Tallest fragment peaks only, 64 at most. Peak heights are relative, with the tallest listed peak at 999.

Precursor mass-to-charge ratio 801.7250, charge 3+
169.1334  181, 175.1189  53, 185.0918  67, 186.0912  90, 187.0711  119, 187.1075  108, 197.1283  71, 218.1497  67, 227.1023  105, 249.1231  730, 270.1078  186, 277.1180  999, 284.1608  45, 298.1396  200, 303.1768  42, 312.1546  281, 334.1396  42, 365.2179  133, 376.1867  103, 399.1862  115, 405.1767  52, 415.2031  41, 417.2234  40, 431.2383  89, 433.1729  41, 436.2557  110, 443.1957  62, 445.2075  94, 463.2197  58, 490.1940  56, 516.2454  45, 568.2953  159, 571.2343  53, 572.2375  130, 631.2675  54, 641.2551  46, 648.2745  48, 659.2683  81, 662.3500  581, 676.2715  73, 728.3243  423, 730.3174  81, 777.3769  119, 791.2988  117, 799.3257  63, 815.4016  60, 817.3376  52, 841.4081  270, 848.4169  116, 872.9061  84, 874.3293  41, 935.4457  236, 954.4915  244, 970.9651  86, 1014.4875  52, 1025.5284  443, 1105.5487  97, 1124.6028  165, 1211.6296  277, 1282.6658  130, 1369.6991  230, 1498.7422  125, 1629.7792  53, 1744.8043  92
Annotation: y1 +R at 175.1189, y2 +Q at 303.1768, y3 +Q at 431.2383, y4 +H at 568.2953, y5 +C(cam) at 728.3243, y6 +I at 841.4081, y7 +L at 954.4915, y8 +A at 1025.5284, y9 +V at 1124.6028, y10 +S at 1211.6296, y11 +A at 1282.6658, y12 +S at 1369.6991, y13 +E at 1498.7422, y14 +M at 1629.7792, y14^2 at 815.4016, y15 +D at 1744.8043, y15^2 at 872.9061, y17^2 +PV at 970.9651, y18^2 +S at 1014.4875, b2 +FE at 277.1180, b3 +V at 376.1867, b4 +S at 463.2197, b4-18 at 445.2075, a2 at 249.1231, internal-PV-28 at 169.1334, internal-SP at 185.0918, internal-VS at 187.1075, internal-PV at 197.1283, internal-VSP at 284.1608, internal-PVD at 312.1546, internal-SPVD at 399.1862, internal-PVDM at 443.1957, internal-PVDME at 572.2375, internal-PVDMES at 659.2683
Top candidate: FEVSPVDMESASVALIC(cam)HQQR (confidence 90%)
Modified residues: carbamidomethylation on C17
Chemical formula: C102H163N29O34S2
Explained intensity: 67%
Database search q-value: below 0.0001
Probably co-isolated: GEFPGDYGWDTAGLSADPEAFAK [z=3] - b2 at 187.0711, y2 at 218.1497, b3 at 334.1396, y3 at 365.2179, y4 at 436.2557, y6 at 662.3500, y7 at 777.3769, y8 at 848.4169, y9 at 935.4457, y11 at 1105.5487

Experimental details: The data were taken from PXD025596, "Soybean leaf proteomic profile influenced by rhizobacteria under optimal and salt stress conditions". The sample under study is from Glycine max. Leaf protein extracted with a plant total protein kit after methanol/acetone washes, tryptic digestion, shotgun LC-MS/MS on Orbitrap, Mascot search against soybean RefSeq. The sample: material: leaf; setting: growth chamber, vermiculite; time: 28 days after planting. Peptides were generated by digestion with trypsin. The instrument in this experiment was Q Exactive HF.